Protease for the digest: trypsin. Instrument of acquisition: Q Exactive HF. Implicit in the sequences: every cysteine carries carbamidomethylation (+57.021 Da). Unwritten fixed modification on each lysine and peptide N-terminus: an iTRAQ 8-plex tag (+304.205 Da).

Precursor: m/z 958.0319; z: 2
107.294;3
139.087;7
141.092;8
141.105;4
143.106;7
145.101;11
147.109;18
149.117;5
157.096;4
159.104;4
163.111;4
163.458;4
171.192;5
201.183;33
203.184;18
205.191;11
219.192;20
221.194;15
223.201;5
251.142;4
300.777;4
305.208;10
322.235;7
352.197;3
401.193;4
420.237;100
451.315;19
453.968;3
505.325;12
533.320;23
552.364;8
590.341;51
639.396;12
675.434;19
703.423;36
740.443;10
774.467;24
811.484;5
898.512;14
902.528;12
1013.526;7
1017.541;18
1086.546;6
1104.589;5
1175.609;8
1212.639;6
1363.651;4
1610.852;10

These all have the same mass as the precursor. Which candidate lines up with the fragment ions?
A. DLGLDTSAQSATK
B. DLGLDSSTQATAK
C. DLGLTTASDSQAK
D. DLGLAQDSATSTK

Select D (DLGLAQDSATSTK). b and y ions matched: 7 for A, 6 for B, 6 for C and 17 for D.

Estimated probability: 0.99
Ion assignments:
m/z 451.315: y1
m/z 552.364: y2
m/z 639.396: y3
m/z 740.443: y4
m/z 811.484: y5
m/z 898.512: y6
m/z 1013.526: y7
m/z 1212.639: y9
m/z 420.237: b1
m/z 533.320: b2
m/z 590.341: b3
m/z 703.423: b4
m/z 774.467: b5
m/z 902.528: b6
m/z 1017.541: b7
m/z 1104.589: b8
m/z 1175.609: b9
m/z 505.325: a2
m/z 675.434: a4